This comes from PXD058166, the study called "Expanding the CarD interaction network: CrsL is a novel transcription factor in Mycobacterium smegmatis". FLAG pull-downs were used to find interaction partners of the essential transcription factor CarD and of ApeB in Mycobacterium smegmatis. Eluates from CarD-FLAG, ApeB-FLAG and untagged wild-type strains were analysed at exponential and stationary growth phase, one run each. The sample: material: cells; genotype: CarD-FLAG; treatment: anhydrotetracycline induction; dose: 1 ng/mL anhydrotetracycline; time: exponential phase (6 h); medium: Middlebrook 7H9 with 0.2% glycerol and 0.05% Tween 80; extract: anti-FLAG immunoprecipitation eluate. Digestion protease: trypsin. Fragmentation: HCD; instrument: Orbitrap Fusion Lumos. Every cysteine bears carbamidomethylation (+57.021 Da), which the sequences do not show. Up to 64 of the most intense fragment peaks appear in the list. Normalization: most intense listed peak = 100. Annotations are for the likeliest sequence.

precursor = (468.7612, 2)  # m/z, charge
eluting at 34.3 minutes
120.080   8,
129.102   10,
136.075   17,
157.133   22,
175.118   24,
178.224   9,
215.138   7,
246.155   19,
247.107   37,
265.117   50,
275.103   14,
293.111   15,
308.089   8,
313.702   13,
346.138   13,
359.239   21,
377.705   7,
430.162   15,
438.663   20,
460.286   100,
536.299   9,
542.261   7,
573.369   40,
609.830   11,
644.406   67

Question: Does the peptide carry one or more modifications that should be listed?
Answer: None to report.

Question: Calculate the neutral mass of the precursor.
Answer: A neutral mass of 935.508 Da follows from (m/z − 1.00728) × 2.

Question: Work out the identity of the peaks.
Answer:
136.08: imm(Y)
175.12: y1+
215.14: internal-LT
246.16: y2+
265.12: a2+
275.10: b2-H2O+
293.11: b2+
313.70: y6-H2O++
346.14: b3-H2O+
359.24: y3+
460.29: y4+
573.37: y5+
644.41: y6+

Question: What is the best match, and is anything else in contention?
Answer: EYALTLAR, probability 99%

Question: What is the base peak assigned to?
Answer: That's y4+ at m/z 460.286, in other words the last 4 residues (TLAR), charge 1+.

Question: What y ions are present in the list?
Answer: y1, y2, y3, y4, y5 and y6.

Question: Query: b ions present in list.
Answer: b2.

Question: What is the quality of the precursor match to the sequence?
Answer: Computed m/z 468.7611, giving +0.2 ppm error.